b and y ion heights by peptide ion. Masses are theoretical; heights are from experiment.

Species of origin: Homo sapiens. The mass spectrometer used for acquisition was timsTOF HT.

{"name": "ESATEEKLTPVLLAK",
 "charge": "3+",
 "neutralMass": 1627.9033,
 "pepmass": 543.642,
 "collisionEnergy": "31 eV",
 "mz": [331.234,444.318,543.386,543.769,620.879,640.439,706.922,741.487,1111.708],
 "intensity": [67,42,30,100,30,23,59,58,70],
 "ion": ["y3","y4","y5","b10++","y11++","y6","y13++","y7","y10"]}

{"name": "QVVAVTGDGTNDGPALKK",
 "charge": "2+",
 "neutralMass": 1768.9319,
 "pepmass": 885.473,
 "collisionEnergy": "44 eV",
 "mz": [398.240,497.308,613.403,770.404,827.426,842.473,943.521,1000.542,1273.638,1443.744],
 "intensity": [100,75,90,32,30,28,30,72,61,41],
 "ion": ["b4","b5","y6","b8","b9","y8","y9","y10","y13","y15"]}

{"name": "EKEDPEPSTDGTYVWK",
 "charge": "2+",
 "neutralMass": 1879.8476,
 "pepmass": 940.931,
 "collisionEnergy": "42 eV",
 "mz": [333.192,387.187,502.214,728.310,753.393,868.420,912.395,969.468,1153.552,1286.538,1379.648,1548.670],
 "intensity": [75,57,100,28,21,32,30,37,24,32,30,42],
 "ion": ["y2","b3","b4","b6","y6","y7","b8","y8","y10","b12","y12","b14"]}

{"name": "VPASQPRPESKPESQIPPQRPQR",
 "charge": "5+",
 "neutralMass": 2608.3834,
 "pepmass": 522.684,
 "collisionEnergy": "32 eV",
 "mz": [391.225,400.230,439.751,483.256,496.293,560.323,603.839,668.360,716.886,736.410,878.495,937.498,991.580],
 "intensity": [68,38,94,37,41,35,25,62,59,38,42,100,16],
 "ion": ["y6++","y3","y7++","b5","y8++","y9++","y10++","y11++","y12++","b7","y7","y16++","y8"]}